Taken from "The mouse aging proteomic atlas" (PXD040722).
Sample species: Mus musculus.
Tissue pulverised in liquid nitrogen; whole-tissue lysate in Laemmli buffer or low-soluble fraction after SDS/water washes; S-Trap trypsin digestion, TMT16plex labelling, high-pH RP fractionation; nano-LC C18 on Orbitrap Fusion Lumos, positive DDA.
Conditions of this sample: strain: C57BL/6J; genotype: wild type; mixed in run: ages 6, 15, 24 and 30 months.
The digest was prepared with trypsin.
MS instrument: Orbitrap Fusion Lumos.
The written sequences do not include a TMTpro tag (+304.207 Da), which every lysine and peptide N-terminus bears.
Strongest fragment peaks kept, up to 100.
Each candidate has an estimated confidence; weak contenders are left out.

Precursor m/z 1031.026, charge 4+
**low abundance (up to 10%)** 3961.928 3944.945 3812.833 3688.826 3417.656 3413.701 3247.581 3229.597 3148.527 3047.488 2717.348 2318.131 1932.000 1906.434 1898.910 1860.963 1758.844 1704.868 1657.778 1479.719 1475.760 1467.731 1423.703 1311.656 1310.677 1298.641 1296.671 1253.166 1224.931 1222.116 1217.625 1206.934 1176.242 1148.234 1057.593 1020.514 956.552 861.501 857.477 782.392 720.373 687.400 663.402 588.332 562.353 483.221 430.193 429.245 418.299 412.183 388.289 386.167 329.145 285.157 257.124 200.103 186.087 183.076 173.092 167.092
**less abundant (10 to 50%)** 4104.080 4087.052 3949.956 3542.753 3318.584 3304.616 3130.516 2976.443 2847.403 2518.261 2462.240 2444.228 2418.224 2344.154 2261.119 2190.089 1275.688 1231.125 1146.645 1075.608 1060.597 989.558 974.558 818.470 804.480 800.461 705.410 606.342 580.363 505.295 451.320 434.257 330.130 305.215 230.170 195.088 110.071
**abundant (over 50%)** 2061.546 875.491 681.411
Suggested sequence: EATVVGQAEEATVDRAEEATVGQAEEATVGHTEK, confident, 99%
Modifications: only the fixed ones
Protein match: A-kinase anchor protein 5 (Akap5, D3YVF0)
Taxon: Mus musculus
Neutral mass: 4120.075 Da
Fragment matches:
875.491	y5
681.411	y3
818.470	y4
705.410	b4
580.363	y2
804.480	b5
451.320	y1
974.558	y6
1060.597	b8
1075.608	y7
434.257	b1
606.342	b3
800.461	y4-H2O
110.071	immonium H
1146.645	y8
2261.119	b19
1231.125	b21++
2190.089	b18
2444.228	b21-NH3
2518.261	b22
305.215	whole tag
1275.688	y9
3130.516	b28-NH3
2344.154	b20-H2O
330.130	int AEE
505.295	b2
195.088	int GH
989.558	b7
186.087	int GQ
861.501	b6
200.103	int QA
429.245	y5-H2O++
386.167	int GQAE
1932.000	b16
257.124	int GQA
857.477	y5-H2O
1860.963	b15
687.400	b4-H2O
285.157	int VGQ
1704.868	b14
329.145	int QAE
167.092	int GH-CO
173.092	int AT
2717.348	b24
588.332	b3-H2O
1423.703	b25++
1222.116	b21-H2O++
1475.760	y11
1479.719	b26-NH3++
562.353	y2-H2O
663.402	y3-H2O
956.552	y6-H2O
1057.593	y7-H2O